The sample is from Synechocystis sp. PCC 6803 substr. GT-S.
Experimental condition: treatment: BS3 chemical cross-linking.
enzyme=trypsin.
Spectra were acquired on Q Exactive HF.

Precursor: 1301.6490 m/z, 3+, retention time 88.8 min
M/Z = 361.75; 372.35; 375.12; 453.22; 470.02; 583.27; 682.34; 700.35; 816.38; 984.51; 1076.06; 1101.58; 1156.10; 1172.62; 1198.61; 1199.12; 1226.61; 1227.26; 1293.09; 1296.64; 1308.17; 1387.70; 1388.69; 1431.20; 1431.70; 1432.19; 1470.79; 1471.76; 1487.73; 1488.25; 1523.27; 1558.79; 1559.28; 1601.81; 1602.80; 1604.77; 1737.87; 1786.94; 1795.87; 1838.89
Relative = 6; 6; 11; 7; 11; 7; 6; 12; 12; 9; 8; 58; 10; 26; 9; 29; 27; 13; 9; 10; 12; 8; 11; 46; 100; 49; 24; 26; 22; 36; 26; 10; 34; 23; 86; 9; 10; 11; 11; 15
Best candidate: LISDGDVSAAISC[+57.0215]AFSGTN[+0.9840]IHALMGIGAAPEGVISAAAMR
How sure: doubtful, 35%
Also possible: none in contention
Precursor neutral mass: 3901.925 Da
Peak labels:
- y11, 1101.58
- y12, 1172.62
- y16, 1470.79
- y17, 1601.81
- y22^2+, 1076.06
- y25^2+, 1198.61
- y28^2+, 1387.70
- y29^2+, 1431.20
- y30^2+, 1487.73
- y31^2+, 1523.27
- y32^2+, 1558.79
- y36^2+, 1737.87
- y38^2+, 1838.89
- b7, 700.35
- b6-H2O, 583.27
- b7-H2O, 682.34
- int SDGD, 375.12
- y29^2+ iso1, 1431.70